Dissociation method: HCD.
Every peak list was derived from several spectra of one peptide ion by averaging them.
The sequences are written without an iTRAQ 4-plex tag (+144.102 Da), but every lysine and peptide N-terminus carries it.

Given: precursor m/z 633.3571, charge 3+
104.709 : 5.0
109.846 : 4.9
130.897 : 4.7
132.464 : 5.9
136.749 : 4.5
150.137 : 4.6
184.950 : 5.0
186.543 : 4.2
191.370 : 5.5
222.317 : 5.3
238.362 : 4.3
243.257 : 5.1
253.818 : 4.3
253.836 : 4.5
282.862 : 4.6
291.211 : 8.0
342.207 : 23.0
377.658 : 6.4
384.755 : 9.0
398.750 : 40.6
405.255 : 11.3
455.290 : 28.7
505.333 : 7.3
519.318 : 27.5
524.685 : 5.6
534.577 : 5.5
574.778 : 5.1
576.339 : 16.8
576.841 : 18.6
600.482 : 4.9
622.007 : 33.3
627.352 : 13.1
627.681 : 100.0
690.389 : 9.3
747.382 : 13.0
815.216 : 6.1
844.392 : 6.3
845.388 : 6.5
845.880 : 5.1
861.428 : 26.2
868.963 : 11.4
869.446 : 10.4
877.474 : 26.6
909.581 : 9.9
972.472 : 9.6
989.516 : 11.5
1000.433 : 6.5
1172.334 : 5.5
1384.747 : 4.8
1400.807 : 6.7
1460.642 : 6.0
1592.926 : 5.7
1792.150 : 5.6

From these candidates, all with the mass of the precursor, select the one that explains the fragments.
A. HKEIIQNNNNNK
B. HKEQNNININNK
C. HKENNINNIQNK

(A)
Matches (b and y ions) = 11 for A, 7 for B and 4 for C.

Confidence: 0.99
Ions assigned: 291.211 = y1, 405.255 = y2, 747.382 = y5, 861.428 = y6, 989.516 = y7, 342.207 = b3++, 398.750 = b4++, 909.581 = b5, 455.290 = b5++, 576.339 = b7++, 690.389 = b9++, 844.392 = y6-NH3, 972.472 = y7-NH3, 627.352 = parent-H2O+++, 627.681 = parent-NH3+++, 576.841 = b7++ isotope, 845.388 = y6-NH3 isotope